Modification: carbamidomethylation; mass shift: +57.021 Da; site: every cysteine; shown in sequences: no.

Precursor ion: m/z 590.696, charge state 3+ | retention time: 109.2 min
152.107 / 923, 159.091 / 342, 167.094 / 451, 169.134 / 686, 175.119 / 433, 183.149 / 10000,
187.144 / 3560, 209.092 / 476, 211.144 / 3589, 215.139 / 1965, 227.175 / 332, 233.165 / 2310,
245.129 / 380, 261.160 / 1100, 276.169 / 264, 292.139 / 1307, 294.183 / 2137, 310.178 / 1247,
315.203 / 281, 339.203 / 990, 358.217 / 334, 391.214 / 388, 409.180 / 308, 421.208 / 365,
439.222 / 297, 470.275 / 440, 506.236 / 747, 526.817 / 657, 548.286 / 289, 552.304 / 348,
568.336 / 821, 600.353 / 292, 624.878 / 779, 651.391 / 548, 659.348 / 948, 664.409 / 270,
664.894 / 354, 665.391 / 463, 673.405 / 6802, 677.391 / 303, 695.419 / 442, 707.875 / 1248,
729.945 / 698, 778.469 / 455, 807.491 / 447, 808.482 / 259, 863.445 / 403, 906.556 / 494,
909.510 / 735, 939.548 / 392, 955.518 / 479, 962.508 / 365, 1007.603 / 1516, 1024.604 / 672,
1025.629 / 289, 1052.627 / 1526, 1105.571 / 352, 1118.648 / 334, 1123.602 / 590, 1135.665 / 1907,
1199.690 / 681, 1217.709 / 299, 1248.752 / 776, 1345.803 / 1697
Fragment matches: 187.144 is a2 | 215.139 is b2 | 276.169 is y2-H2O | 294.183 is y2 | 339.203 is int(PLQ) | 568.336 is y9 2+ | 600.353 is b11-NH3 2+ | 624.878 is y10 2+ | 651.391 is y5 | 664.409 is y11-H2O 2+ | 664.894 is y11-NH3 2+ | 665.391 is y11-NH3 2+ isotope | 673.405 is y11 2+ | 695.419 is int(PLQTVR) | 729.945 is y12 2+ | 778.469 is y13 2+ | 807.491 is y6 | 906.556 is y7 | 1007.603 is y8 | 1118.648 is y9-NH3 | 1135.665 is y9 | 1248.752 is y10 | 1345.803 is y11
Possible peptides:
- LTPLPLQTVRPFIFK | near certain, 99%
Mods: none | Bonds covered: 10 of 14 | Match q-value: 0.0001 | Source protein: Double-strand break repair protein (MRE11, Q9GZJ8) | Protein positions: 295-309 | Observed mass: 1769.066 Da | Order not shown by the fragments: L1-T2, P11-I13, F14-K15

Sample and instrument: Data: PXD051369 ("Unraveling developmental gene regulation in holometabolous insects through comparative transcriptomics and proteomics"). Taxonomy: Bombyx mori. Sample conditions: material: whole animal; time: egg, freshly laid (white); stage: egg. The digesting enzyme was trypsin. Instrument: Orbitrap Exploris 480; fragmentation: HCD.